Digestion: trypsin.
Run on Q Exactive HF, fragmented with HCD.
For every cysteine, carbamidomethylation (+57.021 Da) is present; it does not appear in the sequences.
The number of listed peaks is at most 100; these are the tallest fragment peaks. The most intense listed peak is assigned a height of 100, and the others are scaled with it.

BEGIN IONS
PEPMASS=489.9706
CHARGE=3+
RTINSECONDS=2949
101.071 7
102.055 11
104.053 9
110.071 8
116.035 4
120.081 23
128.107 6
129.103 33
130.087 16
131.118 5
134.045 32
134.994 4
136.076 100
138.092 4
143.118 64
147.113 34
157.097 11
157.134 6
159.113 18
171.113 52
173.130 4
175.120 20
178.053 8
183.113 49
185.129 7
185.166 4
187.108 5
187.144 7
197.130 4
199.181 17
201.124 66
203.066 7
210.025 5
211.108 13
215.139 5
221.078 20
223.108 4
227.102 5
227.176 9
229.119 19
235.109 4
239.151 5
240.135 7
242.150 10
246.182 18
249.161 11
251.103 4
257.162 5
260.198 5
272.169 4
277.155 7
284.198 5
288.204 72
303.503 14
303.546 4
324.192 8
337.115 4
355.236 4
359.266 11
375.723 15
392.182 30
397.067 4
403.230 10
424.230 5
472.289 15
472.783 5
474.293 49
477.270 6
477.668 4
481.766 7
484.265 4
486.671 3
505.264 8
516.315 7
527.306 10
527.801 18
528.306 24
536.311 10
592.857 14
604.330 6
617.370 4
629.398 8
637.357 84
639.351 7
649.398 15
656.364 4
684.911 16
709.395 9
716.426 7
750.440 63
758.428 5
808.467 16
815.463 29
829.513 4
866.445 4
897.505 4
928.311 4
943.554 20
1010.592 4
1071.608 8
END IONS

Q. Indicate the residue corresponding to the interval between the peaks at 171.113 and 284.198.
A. A gap of 113.085 fits leucine or isoleucine (L/I), residue mass 113.084.

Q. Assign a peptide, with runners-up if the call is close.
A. VAIIQKGELIDIR
Confidence: 99%

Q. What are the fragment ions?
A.
mz,ion
101.071,Imm-Q
102.055,Imm-E
143.118,a2
171.113,b2
175.120,y1
284.198,b3
288.204,y2
355.236,int. IIQ
403.230,y3
472.289,y8(2+)
516.315,y4
527.306,y9-H2O(2+)
527.801,y9-NH3(2+)
536.311,y9(2+)
592.857,y10(2+)
629.398,y5
649.398,y11(2+)
684.911,y12(2+)
815.463,y7
943.554,y8
1071.608,y9

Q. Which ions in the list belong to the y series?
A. y1, y2, y3, y4, y5, y7, y8, y9, y10, y11 and y12.

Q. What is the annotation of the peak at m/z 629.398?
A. Assignment for m/z 629.398: y5, i.e. the last 5 residues (LIDIR), charge 1+.